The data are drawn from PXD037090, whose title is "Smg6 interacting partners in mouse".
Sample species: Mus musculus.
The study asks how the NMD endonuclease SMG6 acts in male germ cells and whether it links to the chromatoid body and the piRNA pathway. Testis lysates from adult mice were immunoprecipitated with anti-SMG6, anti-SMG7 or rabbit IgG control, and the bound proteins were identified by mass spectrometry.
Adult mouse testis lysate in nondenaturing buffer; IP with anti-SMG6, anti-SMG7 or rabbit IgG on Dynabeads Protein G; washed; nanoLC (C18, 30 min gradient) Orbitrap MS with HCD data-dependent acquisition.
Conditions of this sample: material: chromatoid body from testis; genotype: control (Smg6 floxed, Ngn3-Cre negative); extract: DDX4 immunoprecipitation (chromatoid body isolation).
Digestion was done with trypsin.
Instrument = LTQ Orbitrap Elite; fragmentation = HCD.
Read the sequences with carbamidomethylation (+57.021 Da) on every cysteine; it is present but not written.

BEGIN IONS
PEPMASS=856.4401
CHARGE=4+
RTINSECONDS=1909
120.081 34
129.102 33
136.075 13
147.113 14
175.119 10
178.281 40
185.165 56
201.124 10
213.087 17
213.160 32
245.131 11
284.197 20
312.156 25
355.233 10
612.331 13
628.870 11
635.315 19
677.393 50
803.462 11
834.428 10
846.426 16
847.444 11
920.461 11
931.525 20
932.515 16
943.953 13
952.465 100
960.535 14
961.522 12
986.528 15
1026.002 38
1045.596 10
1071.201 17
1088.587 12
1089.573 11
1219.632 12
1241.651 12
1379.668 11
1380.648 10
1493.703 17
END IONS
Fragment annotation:
immonium F: 120.081
y1-H2O: 129.102
y1: 147.113
a2: 185.165
int(TV): 201.124
int(PD): 213.087
b2: 213.160
b3: 284.197
int(PDV): 312.156
b4: 355.233
y16+++: 635.315
y14++: 846.426
y16-NH3++: 943.953
y16++: 952.465
y8: 960.535
b10: 986.528
y17++: 1026.002
y9: 1088.587
y10: 1219.632
b13-H2O: 1241.651
y11: 1379.668
y12: 1493.703
Match: VIAAMTVGKDVSSLFPDVVNCMQTDNLELKK
Est. probability: 90%
PTMs: only the fixed ones; Chemical formula: C148H248N38O48S3; Calculated monoisotopic mass: 3421.7295 Da; Precursor mass error: +0.5 ppm; Intensity explained: 65%; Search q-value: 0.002; Protein match: AP-2 complex subunit beta (Ap2b1, Q9DBG3); Residues: 37-67; Taxon: Mus musculus; Precursor neutral mass: 3421.731 Da; Stretches of unproven order: V1-I2, M5-D10, V11-L14, P16-D17, T24-K30